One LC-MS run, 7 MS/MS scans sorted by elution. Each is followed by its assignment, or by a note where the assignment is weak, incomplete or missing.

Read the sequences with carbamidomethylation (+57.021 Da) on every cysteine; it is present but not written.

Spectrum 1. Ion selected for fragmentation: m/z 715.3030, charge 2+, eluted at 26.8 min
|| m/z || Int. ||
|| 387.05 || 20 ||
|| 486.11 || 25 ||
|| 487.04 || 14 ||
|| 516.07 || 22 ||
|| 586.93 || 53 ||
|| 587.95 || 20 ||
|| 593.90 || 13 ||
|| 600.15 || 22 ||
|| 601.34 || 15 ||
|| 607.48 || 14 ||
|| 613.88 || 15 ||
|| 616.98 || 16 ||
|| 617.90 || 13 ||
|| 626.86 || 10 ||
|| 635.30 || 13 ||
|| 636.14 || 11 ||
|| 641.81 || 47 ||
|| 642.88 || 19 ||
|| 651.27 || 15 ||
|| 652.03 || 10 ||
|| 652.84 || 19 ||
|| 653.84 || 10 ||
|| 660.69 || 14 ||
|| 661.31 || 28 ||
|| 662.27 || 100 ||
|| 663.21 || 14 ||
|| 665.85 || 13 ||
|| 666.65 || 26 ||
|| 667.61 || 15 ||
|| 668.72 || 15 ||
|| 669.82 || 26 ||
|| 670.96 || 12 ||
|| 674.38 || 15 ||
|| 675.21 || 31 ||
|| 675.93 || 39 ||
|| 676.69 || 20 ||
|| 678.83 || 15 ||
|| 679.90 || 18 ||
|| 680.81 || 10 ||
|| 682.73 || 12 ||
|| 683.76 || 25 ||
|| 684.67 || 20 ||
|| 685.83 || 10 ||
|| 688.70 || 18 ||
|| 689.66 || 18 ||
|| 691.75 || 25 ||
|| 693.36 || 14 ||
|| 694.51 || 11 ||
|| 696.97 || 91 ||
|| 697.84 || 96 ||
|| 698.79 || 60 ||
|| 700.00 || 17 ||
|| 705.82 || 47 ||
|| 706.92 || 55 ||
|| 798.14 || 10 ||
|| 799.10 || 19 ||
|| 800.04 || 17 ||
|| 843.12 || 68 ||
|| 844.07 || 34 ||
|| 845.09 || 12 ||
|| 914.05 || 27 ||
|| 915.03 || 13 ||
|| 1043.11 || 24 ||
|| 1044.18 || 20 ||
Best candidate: no peptide assigned
Observed mass: 1428.591 Da

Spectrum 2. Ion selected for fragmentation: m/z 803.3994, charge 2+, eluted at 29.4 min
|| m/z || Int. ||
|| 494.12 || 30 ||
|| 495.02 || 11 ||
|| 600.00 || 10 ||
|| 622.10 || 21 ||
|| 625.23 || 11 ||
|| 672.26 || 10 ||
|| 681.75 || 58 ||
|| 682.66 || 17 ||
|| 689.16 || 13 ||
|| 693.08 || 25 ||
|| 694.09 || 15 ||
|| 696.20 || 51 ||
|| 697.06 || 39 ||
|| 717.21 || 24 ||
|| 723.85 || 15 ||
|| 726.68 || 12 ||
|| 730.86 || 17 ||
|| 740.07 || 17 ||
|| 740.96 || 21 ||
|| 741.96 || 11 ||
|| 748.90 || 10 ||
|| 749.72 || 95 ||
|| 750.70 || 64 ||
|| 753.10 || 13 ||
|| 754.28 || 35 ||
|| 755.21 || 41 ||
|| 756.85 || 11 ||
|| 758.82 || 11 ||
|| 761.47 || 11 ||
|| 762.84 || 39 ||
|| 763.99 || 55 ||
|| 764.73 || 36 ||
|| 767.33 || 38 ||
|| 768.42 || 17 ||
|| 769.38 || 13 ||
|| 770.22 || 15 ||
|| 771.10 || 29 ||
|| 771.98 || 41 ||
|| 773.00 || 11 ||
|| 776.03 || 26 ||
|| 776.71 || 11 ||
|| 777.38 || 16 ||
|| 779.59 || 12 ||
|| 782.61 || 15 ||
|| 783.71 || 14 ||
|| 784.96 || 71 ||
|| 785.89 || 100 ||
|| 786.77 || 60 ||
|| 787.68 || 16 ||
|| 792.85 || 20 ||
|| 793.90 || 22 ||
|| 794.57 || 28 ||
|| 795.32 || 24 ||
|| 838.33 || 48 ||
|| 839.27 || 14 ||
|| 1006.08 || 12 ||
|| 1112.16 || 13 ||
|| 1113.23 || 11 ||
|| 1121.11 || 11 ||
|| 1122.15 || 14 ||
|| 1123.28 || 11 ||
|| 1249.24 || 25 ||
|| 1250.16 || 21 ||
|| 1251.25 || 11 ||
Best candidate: ATAIGAN[+0.9840]NQAAQSM[+15.9949]LK [80%] or ATAIGANN[+0.9840]QAAQSM[+15.9949]LK [15%]
Observed mass: 1604.784 Da
Peak labels under the best match:
  494.12 y4
  622.10 y5
  693.08 y6
  763.99 y7
  1006.08 y9
  1121.11 y10
  1249.24 y12
  625.23 y12^2
  681.75 y13^2
  717.21 y14^2
  600.00 b7
  1112.16 b12
  495.02 y4 isotope
  694.09 y6 isotope
  1113.23 b12 isotope
  1250.16 y12 isotope

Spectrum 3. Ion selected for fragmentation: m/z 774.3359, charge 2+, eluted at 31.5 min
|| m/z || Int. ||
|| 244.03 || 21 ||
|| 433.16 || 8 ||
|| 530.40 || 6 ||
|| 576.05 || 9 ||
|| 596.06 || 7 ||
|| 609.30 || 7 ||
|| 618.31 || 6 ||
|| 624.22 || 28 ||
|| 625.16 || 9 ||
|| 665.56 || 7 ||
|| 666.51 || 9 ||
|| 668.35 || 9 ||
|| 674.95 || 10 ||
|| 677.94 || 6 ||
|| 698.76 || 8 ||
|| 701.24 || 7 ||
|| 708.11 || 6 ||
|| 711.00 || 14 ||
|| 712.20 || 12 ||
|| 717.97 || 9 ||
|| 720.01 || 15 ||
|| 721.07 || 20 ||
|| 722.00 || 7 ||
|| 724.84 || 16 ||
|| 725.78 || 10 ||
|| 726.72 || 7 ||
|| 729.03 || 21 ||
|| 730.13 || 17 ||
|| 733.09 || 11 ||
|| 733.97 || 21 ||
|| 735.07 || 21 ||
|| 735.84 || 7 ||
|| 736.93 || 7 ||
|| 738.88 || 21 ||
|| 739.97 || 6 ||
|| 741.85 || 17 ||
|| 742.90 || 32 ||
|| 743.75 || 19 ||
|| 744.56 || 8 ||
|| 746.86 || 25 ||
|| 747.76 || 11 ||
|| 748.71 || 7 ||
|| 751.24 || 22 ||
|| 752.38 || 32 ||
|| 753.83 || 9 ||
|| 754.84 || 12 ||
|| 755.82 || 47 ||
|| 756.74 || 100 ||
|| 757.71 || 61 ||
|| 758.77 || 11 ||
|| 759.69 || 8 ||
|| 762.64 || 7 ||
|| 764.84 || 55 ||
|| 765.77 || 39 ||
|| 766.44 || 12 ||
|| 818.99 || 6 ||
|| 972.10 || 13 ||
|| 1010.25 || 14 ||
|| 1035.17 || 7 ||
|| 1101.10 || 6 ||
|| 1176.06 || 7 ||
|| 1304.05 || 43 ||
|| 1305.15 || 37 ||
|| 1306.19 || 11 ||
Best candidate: unknown
Observed mass: 1546.657 Da

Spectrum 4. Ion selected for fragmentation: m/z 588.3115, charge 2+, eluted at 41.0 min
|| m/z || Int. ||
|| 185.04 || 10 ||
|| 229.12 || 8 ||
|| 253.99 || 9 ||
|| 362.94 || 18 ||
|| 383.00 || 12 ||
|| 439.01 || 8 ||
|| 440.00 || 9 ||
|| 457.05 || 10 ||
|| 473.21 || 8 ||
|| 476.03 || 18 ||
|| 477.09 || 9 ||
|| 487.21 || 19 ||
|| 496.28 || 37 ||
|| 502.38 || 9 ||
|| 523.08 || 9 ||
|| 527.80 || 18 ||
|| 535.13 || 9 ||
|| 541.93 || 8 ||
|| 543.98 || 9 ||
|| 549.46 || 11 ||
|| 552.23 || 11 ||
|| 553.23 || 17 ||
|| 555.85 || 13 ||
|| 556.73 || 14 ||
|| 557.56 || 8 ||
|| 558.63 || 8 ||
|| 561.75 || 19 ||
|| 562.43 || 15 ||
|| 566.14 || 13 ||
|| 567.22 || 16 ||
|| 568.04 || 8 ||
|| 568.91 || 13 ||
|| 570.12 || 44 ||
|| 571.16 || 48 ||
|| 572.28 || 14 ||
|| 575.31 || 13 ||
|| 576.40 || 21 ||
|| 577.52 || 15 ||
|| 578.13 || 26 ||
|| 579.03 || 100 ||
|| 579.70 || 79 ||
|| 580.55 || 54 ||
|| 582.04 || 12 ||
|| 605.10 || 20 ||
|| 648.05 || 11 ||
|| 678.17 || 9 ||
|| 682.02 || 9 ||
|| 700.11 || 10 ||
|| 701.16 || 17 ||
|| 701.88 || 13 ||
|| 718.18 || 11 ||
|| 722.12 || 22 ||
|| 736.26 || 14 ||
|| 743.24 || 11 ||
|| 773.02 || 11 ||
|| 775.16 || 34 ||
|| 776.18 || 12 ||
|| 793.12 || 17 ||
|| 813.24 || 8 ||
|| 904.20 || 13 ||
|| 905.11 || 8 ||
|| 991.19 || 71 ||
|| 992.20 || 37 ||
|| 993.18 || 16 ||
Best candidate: ALSEGLELTDK [99%]
Theoretical neutral mass: 1174.6081 Da
Intensity explained: 43%
Bond coverage: 7 of 10
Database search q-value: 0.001
Observed mass: 1174.608 Da
Peak labels:
  362.94 y3
  476.03 y4
  605.10 y5
  718.18 y6
  775.16 y7
  904.20 y8
  991.19 y9
  496.28 y9^2
  185.04 b2
  571.16 b6
  700.11 b7
  813.24 b8
  701.16 y6-NH3
  253.99 b3-H2O
  383.00 b4-H2O
  440.00 b5-H2O
  579.03 p-H2O^2
  572.28 b6 isotope
  776.18 y7 isotope
  905.11 y8 isotope
  992.20 y9 isotope

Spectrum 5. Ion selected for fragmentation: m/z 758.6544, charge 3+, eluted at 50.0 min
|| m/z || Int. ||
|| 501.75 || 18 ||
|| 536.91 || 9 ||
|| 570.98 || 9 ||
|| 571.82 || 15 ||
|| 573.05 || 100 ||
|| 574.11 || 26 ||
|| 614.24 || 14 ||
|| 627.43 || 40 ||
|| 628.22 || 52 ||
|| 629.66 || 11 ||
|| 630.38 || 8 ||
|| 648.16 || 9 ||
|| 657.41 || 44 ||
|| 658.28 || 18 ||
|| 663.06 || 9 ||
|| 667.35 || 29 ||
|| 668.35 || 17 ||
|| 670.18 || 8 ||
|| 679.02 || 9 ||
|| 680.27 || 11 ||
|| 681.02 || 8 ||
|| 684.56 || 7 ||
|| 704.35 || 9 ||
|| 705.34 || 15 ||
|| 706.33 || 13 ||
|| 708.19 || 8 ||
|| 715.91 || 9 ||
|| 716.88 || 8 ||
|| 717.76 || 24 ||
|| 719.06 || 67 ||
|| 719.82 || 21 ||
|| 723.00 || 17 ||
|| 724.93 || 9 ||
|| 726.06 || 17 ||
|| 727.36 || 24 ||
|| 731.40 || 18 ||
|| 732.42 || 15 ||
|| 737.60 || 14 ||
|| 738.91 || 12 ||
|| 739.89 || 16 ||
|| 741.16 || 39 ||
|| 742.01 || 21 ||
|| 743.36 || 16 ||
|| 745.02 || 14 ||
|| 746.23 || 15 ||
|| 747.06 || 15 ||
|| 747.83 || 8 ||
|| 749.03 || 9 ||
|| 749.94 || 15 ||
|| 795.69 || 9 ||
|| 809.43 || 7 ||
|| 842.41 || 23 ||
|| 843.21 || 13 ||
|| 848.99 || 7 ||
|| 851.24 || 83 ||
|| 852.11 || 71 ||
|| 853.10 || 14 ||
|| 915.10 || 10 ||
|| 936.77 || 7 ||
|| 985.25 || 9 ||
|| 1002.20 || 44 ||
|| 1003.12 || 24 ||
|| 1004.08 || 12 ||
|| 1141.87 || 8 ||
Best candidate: ECQCFAM[+15.9949]ESISN[+0.9840]NIPSVDR [45%] or ECQCFAM[+15.9949]ESISNN[+0.9840]IPSVDR [30%]
Observed mass: 2272.941 Da
Peak labels under the best match:
  573.05 y5
  501.75 y9^2
  739.89 y13^2
  848.99 y15^2
  680.27 b11^2
  851.24 b14^2
  708.19 b5-NH3
  574.11 y5 isotope

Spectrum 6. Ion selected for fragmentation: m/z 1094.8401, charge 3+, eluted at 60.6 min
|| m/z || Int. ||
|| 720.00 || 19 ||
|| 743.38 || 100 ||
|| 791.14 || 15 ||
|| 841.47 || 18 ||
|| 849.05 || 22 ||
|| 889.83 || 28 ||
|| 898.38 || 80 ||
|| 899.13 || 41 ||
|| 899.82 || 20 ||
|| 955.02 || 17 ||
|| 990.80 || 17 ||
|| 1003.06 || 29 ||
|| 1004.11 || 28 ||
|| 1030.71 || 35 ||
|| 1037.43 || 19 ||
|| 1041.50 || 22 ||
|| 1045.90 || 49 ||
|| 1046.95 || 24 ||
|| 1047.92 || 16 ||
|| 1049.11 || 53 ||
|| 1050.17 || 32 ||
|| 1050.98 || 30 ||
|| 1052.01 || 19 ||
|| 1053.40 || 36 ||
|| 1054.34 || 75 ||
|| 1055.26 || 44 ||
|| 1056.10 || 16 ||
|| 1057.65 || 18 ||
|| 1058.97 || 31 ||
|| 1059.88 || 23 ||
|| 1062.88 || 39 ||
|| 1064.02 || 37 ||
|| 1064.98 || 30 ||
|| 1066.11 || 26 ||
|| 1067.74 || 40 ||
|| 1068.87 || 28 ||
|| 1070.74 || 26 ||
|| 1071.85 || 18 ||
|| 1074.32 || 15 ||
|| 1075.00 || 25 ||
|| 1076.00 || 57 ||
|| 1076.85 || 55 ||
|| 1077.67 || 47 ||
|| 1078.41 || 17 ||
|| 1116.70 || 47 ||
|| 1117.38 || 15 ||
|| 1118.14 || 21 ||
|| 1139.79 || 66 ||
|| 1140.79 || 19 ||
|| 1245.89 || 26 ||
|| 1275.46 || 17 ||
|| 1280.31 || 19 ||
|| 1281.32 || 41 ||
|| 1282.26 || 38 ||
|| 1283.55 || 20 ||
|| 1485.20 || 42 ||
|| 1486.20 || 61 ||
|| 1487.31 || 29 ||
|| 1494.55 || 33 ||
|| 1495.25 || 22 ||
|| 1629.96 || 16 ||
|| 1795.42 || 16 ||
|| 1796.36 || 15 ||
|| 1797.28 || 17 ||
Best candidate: RLDDAYSDIPAFM[+15.9949]NAVPEKQPDAPDDVTSS as its M+2 isotope [85%]
Theoretical neutral mass: 3279.4878 Da
Intensity explained: 26%
Bond coverage: 9 of 29
Observed mass: 3281.498 Da (M+2 peak)
Peak labels:
  791.14 y8
  743.38 y14^2
  1067.74 y20^2
  1116.70 y21^2
  849.05 b15^2
  898.38 b16^2
  1076.00 b19^2
  1139.79 b20^2
  1245.89 b22^2
  1281.32 b23^2
  1494.55 b27^2

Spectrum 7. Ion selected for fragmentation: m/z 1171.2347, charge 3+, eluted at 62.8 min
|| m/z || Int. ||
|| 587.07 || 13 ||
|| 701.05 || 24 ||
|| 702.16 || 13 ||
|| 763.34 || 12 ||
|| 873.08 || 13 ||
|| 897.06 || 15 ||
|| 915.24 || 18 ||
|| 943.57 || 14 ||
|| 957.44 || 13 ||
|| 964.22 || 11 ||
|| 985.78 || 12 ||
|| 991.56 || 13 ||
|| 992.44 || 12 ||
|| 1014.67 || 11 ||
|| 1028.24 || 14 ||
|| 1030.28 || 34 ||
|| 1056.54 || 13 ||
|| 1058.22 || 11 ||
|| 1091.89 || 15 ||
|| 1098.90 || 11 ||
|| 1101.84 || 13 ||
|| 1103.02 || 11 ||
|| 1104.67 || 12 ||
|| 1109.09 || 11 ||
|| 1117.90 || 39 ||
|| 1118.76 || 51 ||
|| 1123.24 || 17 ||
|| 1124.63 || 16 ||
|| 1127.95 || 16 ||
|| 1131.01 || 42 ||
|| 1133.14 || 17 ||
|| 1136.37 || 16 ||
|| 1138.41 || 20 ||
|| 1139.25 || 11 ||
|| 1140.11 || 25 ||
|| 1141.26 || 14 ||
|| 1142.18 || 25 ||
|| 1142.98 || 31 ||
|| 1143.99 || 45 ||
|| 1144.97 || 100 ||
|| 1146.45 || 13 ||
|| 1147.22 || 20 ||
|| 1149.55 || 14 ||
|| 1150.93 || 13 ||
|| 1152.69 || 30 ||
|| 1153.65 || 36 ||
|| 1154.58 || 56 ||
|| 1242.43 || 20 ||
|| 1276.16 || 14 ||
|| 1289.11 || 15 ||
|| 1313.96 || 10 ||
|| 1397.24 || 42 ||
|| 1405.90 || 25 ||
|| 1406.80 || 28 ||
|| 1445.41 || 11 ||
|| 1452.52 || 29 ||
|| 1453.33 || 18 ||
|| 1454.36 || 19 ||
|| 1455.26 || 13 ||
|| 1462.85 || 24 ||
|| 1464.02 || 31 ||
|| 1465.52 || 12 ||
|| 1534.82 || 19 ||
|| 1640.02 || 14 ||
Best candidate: KADEN[+0.9840]GAPITYDPSLTDGAAAPQQALTLNPEDAR [35%]
Observed mass: 3510.682 Da
Peak labels:
  1118.76 y22^2
  1534.82 y30^2
  1030.28 b21^2
  1142.98 b23^2
  1397.24 b28-H2O^2
  1454.36 b29-H2O^2

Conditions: Peptides were produced with trypsin as the protease. Fragmentation | CID. The fragment scans are low resolution (about ±0.5 m/z).